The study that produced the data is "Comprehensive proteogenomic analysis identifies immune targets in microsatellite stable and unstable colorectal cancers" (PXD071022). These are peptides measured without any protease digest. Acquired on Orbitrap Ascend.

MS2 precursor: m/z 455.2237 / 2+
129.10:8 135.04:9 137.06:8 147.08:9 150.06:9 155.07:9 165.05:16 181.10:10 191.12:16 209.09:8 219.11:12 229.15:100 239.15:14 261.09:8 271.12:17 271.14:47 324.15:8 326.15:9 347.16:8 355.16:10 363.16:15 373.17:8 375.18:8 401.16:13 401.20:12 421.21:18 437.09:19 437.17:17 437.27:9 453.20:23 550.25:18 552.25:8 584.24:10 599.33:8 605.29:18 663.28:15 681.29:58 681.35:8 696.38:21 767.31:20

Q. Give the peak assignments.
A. {"y2": 229.15, "b6": 681.29, "internal-PPEE": 453.20, "internal-PPPE": 421.21, "internal-PPPEE": 550.25, "b6-H2O": 663.28, "b3": 326.15, "b5": 552.25, "y6": 681.35, "internal-PPE": 324.15}

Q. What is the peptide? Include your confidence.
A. MPPPEEPL (98%)

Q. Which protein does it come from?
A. Sphingosine kinase 1 (SPHK1, Q9NYA1), residues 377 to 384.